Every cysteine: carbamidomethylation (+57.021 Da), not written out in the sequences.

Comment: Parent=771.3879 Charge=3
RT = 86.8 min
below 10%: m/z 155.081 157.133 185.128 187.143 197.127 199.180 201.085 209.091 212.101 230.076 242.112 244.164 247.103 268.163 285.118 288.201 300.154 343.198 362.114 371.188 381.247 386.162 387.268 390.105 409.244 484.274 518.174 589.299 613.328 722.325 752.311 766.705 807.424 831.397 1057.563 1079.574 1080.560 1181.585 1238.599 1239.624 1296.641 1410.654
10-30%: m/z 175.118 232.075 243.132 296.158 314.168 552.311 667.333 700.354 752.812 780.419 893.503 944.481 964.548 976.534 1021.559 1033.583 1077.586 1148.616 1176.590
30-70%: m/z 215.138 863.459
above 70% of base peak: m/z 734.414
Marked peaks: 175.118 (y1 +R), 288.201 (y2 +L), 387.268 (y3 +V), 734.414 (y6 +PSY), 863.459 (y7 +E), 976.534 (y8 +L), 1077.586 (y9 +T), 1148.616 (y10 +A), 243.132 (b2 +EI), 314.168 (b3 +A), 296.158 (b3-H2O), 409.244 (b4-H2O), 215.138 (a2), 157.133 (internal-IA-CO), 185.128 (internal-IA), 232.075 (internal-AC)
Peptide candidates:
#1 EIALSSGSACTSATLEPSYVLR | 0.90
PTMs: only the fixed ones
Monoisotopic mass: 2311.1366 Da
Intensity explained: 48%
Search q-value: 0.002
Order taken from the database: E1-I2, L4-S12, P17-Y19

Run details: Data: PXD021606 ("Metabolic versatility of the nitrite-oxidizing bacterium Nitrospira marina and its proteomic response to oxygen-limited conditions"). In terms of species, the sample is from Nitrospira marina Nb-295. Proteins were cut into peptides with trypsin. These spectra were measured on Q Exactive.